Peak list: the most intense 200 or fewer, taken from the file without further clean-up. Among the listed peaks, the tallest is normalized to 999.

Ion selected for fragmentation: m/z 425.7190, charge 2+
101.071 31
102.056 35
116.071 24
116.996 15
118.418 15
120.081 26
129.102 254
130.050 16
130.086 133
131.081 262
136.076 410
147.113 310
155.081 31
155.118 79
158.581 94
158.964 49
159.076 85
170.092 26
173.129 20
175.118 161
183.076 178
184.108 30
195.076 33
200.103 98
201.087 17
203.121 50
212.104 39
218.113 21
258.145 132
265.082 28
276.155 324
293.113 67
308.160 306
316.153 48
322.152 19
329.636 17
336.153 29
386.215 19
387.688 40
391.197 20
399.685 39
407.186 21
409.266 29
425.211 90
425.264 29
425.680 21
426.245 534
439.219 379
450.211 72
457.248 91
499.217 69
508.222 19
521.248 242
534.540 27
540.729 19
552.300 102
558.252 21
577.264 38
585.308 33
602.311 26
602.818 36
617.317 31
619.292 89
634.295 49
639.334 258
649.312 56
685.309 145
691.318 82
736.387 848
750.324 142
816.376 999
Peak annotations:
mz,ion
102.056,E immonium
129.102,y1-H2O
130.086,y1-NH3
136.076,Y immonium
147.113,y1
184.108,a2
195.076,b2-NH3
212.104,b2
258.145,y2-H2O
276.155,y2
439.219,y3
552.300,y4
558.252,b5-NH3
639.334,y5
736.387,y6
Best hit: NPSIYEK (secure, 99%)
Modified residues: none
Theoretical neutral mass: 849.4232 Da
Matched intensity: 40%
Backbone bonds with an ion: 6 of 6
Source protein: SAP30-binding protein (SAP30BP, Q9UHR5)
Neutral mass: 849.423 Da
Stretches of unproven order: none

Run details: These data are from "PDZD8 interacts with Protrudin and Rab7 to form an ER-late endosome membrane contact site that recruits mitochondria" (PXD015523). Species of origin: Homo sapiens. Conditions of this sample: strain: HCT116; material: cells; treatment: DSP crosslinking; extract: immunoprecipitation, on-bead tryptic digest. For digestion, trypsin was used. The data come from Q Exactive Plus. Multiply charged fragments may be listed at their singly charged m/z, since the data were charge-deconvoluted.